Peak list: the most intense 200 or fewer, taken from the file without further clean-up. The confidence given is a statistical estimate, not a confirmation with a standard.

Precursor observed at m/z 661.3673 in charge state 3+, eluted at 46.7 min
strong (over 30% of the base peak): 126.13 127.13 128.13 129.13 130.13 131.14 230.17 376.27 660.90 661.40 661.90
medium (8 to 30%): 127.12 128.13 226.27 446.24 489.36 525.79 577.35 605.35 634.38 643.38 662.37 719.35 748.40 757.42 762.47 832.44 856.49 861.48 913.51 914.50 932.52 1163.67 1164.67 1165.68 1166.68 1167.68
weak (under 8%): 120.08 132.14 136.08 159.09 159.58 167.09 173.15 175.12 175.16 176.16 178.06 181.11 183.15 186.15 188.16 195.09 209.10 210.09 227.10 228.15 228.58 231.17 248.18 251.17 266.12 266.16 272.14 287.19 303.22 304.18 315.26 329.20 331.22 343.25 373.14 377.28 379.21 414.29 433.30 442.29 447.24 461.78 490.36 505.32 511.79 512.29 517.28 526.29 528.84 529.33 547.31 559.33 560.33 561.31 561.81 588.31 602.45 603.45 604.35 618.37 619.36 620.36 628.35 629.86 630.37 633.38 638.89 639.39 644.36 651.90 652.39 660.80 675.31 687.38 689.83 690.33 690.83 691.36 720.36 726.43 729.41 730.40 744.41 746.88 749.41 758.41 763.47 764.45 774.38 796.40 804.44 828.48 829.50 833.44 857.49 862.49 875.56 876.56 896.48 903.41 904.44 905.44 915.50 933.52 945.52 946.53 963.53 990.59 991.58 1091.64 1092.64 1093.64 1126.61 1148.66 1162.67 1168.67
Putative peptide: (tmt)-LWNNVGHALENEK(tmt) (almost certain)
PTMs: a TMT 6/10/11-plex tag on the N-terminus and a TMT 6/10/11-plex tag on K13
Molecular formula: C83[13C]8H142N22[15N]2O25
Calculated monoisotopic mass: 1981.0787 Da
Mass error: +0.7 ppm
Bond coverage: 12 of 12
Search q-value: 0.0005
Species: Homo sapiens
Identified fragments:
131.14: reporter
126.13: reporter
129.13: reporter
130.13: reporter
230.17: intact tag
128.13: reporter
376.27: y1
127.13: reporter
913.51: b6
128.13: reporter
127.12: reporter
757.42: b4
748.40: y4
525.79: b7++
914.50: b6 iso1
861.48: y5
856.49: b5
643.38: b3
932.52: y6
619.36: y3
343.25: b1
377.28: y1 iso1
915.50: b6 iso2
933.52: y6 iso1
529.33: b2
862.49: y5 iso1
505.32: y2
447.24: y10+++
857.49: b5 iso1
266.12: GHA internal
526.29: b7++ iso1
896.48: b6-NH3
231.17: intact tag iso1
315.26: a1
561.31: b8++
159.09: imm. W
132.14: reporter iso1
379.21: GHAL internal
1126.61: y8
620.36: y3 iso1
561.81: b8++ iso1
373.14: ENE internal

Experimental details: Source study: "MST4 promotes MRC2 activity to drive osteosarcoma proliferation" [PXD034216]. The sample is from Homo sapiens. Proteolysis was carried out with trypsin. Data were collected with HCD fragmentation on Orbitrap Fusion.